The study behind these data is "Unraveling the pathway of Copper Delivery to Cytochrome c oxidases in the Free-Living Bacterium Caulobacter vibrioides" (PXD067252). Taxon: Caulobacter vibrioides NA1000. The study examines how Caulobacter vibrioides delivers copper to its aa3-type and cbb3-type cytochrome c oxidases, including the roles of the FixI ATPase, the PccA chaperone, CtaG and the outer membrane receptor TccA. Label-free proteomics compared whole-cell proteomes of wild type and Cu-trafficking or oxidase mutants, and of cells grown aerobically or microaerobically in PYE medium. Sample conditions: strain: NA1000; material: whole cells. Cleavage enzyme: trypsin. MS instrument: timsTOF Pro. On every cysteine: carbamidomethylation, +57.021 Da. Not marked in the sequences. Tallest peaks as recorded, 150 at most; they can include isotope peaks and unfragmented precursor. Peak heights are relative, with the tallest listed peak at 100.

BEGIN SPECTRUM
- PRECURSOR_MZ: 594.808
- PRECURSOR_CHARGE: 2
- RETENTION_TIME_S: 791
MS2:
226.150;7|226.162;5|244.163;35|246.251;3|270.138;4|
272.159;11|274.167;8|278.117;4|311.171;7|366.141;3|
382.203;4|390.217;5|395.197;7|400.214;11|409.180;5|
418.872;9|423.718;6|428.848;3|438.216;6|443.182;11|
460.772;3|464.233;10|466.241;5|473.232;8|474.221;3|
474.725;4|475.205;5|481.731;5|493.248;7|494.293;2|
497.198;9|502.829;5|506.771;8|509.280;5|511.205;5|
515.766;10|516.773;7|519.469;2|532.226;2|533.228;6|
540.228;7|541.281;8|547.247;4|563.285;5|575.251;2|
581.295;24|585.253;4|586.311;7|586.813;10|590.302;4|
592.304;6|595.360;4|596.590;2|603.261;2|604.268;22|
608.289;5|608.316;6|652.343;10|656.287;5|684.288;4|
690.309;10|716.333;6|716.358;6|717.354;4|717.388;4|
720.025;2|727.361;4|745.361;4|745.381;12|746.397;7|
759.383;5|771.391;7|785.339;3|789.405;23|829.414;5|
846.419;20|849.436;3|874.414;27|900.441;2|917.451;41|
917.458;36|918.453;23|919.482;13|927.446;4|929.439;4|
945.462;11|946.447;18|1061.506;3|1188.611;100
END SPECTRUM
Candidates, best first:
  ASLAGHAHEAPK [99%]
PTMs: none | Calculated monoisotopic mass: 1187.6047 Da | Intensity explained: 54% | Cleavages seen: 9 of 11 | Protein match: Thiol:disulfide interchange protein DsbD (CCNA_00217, A0A0H3C693) | Protein's organism: Caulobacter vibrioides | Cleavage: one end was not made by the enzyme
Marked peaks: 244.163: y2+; 581.295: y5+; 652.343: y6+; 789.405: y7+; 395.197: y7++; 846.419: y8+; 423.718: y8++; 917.458: y9+; 515.766: y10++; 272.159: b3+; 400.214: b5+; 608.316: b7+; 745.381: b8+; 874.414: b9+; 945.462: b10+; 473.232: b10++; 563.285: y5-H2O+; 771.391: y7-H2O+; 900.441: y9-NH3+; 506.771: y10-H2O++; 382.203: b5-H2O+; 590.302: b7-H2O+; 727.361: b8-H2O+; 927.446: b10-H2O+; 464.233: b10-H2O++; 1188.611: parent+; 409.180: internal AHEA; 475.205: internal HAHE; 918.453: y9+ isotope